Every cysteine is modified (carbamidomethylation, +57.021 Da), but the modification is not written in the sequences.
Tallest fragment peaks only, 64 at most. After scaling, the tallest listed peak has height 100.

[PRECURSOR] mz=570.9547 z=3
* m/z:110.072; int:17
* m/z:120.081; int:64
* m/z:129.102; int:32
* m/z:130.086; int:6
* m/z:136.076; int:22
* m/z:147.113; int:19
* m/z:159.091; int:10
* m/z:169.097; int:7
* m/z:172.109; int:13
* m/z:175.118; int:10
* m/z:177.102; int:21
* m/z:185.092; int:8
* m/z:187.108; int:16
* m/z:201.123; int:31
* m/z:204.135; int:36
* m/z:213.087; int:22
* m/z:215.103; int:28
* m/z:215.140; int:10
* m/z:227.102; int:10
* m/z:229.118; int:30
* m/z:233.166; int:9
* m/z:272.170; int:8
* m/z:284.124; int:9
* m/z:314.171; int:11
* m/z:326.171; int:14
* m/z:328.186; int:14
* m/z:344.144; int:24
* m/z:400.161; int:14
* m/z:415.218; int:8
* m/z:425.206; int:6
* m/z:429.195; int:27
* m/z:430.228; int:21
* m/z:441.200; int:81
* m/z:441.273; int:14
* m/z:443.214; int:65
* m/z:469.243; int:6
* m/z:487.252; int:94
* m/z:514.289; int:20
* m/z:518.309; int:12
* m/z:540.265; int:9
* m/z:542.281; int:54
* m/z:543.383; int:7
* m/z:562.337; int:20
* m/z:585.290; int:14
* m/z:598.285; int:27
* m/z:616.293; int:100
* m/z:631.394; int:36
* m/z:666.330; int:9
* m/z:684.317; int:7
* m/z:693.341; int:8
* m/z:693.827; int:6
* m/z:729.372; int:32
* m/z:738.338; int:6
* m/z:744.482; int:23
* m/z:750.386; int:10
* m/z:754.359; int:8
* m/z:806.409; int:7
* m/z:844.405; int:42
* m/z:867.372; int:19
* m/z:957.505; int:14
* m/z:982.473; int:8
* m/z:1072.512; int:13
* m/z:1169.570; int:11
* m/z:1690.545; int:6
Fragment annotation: {"y1": 147.113, "y2": 204.135, "y4": 430.228, "y5": 487.252, "y6": 616.293, "y7": 729.372, "y8": 844.405, "y10": 1072.512, "y11": 1169.570, "y11^2": 585.290, "b2": 215.103, "b3": 328.186, "b4": 443.214, "b5": 542.281, "b7": 754.359, "b9": 982.473, "y1-H2O": 129.102, "y1-NH3": 130.086, "y5-H2O": 469.243, "y6-H2O": 598.285, "b4-H2O": 425.206, "a2": 187.108, "a4": 415.218, "a5": 514.289, "int PD-CO": 185.092, "int DI-CO": 201.123, "int PD": 213.087, "int PE": 227.102, "int DI": 229.118, "int EGP": 284.124, "int PDL": 326.171, "int DID": 344.144, "int PDLD": 441.200}
First choice: VDIDVPDLDIEGPEGK
Estimated confidence: high, 99%
Other candidates: none found
Mods: none | Elemental formula: C74H119N17O29 | Theoretical neutral mass: 1709.8360 Da | Precursor error: +3.7 ppm | Backbone bonds with an ion: 13 of 15 | Protein: AHNAK nucleoprotein (Ahnak, E9Q616) | Position in protein: 1860-1875 | Protein's organism: Mus musculus | Neutral mass: 1709.842 Da

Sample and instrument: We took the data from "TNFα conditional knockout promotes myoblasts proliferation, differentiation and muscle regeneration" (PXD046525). The sample material stems from Mus musculus. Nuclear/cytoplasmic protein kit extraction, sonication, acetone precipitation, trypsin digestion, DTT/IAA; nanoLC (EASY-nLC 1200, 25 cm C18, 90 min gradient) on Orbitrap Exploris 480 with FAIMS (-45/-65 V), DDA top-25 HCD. The sample: material: primary myoblasts; genotype: floxed control (Tnf flox); time: 2 days differentiation; extract: nuclear protein fraction. Protease: trypsin. Precursors were fragmented using HCD; instrument: Orbitrap Exploris 480.